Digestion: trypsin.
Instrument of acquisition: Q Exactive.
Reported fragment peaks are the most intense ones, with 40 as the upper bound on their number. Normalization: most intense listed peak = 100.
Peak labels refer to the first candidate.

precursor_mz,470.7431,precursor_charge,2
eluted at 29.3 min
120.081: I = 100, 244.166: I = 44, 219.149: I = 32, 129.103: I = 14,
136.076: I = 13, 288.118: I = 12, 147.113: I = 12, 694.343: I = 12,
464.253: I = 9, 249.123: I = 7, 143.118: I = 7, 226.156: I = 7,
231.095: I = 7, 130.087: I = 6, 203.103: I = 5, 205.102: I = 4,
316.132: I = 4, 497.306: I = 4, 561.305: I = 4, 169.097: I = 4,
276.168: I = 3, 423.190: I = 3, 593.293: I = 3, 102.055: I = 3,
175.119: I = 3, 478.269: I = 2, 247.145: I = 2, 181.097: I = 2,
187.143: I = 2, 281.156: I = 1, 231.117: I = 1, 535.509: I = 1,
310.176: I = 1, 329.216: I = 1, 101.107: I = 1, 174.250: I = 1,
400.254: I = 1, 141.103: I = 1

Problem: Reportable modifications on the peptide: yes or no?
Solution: No, there is none to report.

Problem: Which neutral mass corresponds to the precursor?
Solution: Computed: 939.472 Da. Method: (m/z − 1.00728) × 2.

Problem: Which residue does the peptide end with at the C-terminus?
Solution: Residue: lysine (K).

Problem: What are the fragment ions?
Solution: 120.081 = Imm-F; 244.166 = y2; 219.149 = a2; 129.103 = y1-H2O; 136.076 = Imm-Y; 288.118 = TEG internal; 147.113 = y1; 694.343 = y6; 464.253 = y4; 226.156 = y2-H2O; 130.087 = y1-NH3; 593.293 = y5; 102.055 = Imm-E; 247.145 = b2; 101.107 = Imm-K

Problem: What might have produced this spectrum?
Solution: FVTEGYPK
P(correct): 0.99